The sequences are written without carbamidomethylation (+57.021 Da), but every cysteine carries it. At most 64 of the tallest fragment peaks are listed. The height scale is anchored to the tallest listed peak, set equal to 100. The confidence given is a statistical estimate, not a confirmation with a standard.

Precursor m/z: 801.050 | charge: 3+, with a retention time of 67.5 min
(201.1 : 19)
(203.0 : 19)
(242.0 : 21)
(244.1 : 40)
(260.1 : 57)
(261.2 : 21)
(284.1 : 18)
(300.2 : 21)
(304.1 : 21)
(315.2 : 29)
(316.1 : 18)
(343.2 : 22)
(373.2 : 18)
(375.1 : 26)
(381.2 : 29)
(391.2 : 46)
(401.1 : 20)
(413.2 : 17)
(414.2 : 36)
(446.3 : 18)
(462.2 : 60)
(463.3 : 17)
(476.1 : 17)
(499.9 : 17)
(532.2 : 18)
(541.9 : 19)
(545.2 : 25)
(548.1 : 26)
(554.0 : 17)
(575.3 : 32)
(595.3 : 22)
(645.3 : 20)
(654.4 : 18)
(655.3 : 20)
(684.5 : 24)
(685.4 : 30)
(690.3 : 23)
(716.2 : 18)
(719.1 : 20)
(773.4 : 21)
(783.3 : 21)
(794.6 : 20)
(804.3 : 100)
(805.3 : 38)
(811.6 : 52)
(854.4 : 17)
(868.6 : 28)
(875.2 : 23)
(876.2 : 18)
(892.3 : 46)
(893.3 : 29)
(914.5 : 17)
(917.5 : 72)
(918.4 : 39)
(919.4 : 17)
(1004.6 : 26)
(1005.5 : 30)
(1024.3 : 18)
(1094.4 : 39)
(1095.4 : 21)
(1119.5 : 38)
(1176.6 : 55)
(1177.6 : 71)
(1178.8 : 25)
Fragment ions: 260.1 -> y2 +IK, 391.2 -> y3 +M, 462.2 -> y4 +A, 575.3 -> y5 +I, 690.3 -> y6 +D, 804.3 -> y7 +N, 917.5 -> y8 +L, 1004.6 -> y9 +S, 1119.5 -> y10 +D, 1176.6 -> y11 +G, 654.4 -> y12++ +M, 892.3 -> b8, 1094.4 -> b10 +MA, 645.3 -> y12-H2O++, 300.2 -> b3-H2O, 401.1 -> b4-H2O, 532.2 -> b5-H2O, 463.3 -> y4 13C, 805.3 -> y7 13C, 893.3 -> b8 13C, 918.4 -> y8 13C, 1095.4 -> b10 13C
Candidate peptides: {"LGFTMENVMAMGDSLNDIAMIK": "99%"}
Modified residues: none | Share of listed intensity explained: 45% | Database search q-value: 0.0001 | Taxon: Bacillus subtilis | Order not shown by the fragments: L1-V8, M9-A10, I21-K22

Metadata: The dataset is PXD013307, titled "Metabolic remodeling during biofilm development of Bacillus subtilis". Biological source: Bacillus subtilis subsp. subtilis NCIB 3610 = ATCC 6051 = DSM 10. Recorded for this sample: strain: NCIB 3610; material: pellicle biofilm cells; time: 32 h. Protease: trypsin. Which fragmentation method? HCD. Fragments were measured at unit resolution, so match them within 0.5 m/z.